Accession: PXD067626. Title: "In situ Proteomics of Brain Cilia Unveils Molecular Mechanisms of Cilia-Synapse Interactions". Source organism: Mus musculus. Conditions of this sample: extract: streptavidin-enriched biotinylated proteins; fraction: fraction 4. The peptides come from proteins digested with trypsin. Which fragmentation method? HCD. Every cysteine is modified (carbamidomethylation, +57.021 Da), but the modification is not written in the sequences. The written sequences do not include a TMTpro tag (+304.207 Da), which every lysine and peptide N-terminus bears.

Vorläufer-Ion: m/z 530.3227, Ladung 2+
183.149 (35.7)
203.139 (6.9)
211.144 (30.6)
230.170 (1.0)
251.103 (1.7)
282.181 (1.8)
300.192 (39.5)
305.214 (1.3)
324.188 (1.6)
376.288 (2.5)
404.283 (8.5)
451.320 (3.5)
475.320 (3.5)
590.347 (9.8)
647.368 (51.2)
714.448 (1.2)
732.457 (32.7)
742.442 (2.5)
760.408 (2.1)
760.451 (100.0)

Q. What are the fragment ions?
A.
- b(5), 760.451
- b(4), 647.368
- y(3), 300.192
- LP-CO internal, 183.149
- a(5), 732.457
- LP internal, 211.144
- b(3), 590.347
- b(1), 404.283
- y(2), 203.139
- b(2), 475.320
- a(1), 376.288
- b(5)-H2O, 742.442
- y(3)-H2O, 282.181
- whole tag, 305.214

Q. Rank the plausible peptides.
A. VADGLPLA [99%]

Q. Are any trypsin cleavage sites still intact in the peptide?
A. Zero missed sites.